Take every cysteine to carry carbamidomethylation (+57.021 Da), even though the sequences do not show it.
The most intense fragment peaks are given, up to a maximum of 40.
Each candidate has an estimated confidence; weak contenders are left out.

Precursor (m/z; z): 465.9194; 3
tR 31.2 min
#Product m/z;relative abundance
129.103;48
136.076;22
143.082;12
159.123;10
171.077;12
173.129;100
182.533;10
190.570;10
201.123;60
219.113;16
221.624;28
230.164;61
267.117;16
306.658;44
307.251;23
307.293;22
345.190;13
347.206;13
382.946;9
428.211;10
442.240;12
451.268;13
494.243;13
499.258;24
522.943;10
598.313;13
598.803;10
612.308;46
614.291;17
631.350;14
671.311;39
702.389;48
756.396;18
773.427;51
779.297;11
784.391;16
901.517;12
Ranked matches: {"TVYMKAAGNLATR": "99%"}
Modifications: none; Molecular formula: C60H102N18O18S; Precursor error: +1.7 ppm; Intensity explained: 43%; Backbone bonds with an ion: 6 of 12; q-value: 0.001; Stretches of unproven order: T1-V2, Y3-M4, G8-L10, A11-R13
Labelled peaks: y3 = 347.206; y6 = 631.350; y7 = 702.389; y8 = 773.427; y9 = 901.517; y9 2+ = 451.268; y11 2+ = 598.313; b2 = 201.123; y8-NH3 = 756.396; a2 = 173.129; internal AA = 143.082; internal YMKA = 494.243; Y immonium = 136.076

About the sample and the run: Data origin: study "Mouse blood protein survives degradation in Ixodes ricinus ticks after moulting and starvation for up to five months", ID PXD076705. This sample is of Ixodes ricinus origin. Proteins were digested with trypsin. Fragmentation: HCD; instrument: Q Exactive HF.